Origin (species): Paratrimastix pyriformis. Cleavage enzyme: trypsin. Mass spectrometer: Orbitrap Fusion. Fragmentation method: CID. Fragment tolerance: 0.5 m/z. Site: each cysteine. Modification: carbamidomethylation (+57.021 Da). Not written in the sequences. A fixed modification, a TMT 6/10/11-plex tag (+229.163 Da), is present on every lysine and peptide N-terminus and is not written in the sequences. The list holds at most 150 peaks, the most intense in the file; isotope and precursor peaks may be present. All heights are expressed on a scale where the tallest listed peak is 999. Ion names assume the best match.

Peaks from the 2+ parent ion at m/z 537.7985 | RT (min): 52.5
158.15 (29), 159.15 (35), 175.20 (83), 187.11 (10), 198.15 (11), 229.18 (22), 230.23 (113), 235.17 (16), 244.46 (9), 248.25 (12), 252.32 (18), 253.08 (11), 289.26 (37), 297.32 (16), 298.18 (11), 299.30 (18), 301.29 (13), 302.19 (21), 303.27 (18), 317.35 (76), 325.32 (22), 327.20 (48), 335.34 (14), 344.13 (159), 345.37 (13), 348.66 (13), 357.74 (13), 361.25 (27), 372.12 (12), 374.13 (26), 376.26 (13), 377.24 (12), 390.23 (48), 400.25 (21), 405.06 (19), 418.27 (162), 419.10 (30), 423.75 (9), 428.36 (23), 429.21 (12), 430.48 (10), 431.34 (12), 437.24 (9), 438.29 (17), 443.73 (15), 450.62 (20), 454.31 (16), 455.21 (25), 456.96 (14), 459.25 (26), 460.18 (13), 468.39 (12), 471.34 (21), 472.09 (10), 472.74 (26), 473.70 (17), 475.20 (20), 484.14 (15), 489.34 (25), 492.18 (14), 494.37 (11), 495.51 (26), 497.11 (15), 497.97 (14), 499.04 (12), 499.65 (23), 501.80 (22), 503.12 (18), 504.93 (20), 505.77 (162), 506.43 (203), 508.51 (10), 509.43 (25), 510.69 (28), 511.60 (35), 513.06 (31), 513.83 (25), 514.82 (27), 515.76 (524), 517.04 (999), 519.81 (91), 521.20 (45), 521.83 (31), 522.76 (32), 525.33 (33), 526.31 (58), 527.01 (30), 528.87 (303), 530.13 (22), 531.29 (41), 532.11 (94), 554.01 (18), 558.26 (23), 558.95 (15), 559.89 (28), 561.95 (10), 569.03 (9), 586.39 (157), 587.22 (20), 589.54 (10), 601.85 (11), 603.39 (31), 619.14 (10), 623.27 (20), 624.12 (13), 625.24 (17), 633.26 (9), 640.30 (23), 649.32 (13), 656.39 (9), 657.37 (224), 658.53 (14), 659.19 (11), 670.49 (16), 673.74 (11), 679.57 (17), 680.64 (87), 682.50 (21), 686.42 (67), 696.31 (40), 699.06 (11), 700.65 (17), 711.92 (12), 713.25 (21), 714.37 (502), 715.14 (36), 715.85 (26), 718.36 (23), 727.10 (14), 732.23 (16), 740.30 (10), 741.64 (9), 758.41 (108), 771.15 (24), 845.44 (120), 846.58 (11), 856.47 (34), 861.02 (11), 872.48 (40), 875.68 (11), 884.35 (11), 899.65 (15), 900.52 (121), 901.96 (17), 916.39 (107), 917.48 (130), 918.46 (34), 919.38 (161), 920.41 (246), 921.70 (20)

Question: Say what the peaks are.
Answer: 175.20 is y1 +R, 361.25 is y2 +W, 489.34 is y3 +Q, 657.37 is y5 +PA, 758.41 is y6 +T, 317.35 is b1 +S, 418.27 is b2 +T, 586.39 is b4 +PA, 714.37 is b5 +Q, 900.52 is b6 +W, 158.15 is y1-NH3, 344.13 is y2-NH3, 400.25 is b2-H2O, 289.26 is a1, 390.23 is a2, 686.42 is a5, 872.48 is a6, 528.87 is precursor-H2O 2+, 159.15 is imm(W), 419.10 is b2 isotope, 587.22 is b4 isotope, 658.53 is y5 isotope

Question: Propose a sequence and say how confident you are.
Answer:
1. STPAQWR | 99%

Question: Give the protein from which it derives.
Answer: Lupus brain antigen (PAPYR_5021, A0ABQ8UKL9), residues 1495 to 1501; number of other genes with the same peptide: 1.

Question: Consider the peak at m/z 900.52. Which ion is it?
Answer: Ion: b6. m/z: 900.52. Corresponds to the first 6 residues (STPAQW), charge 1+.

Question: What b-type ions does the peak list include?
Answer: b1, b2, b4, b5 and b6.

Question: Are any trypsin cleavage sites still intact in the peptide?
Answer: Missed sites: 0.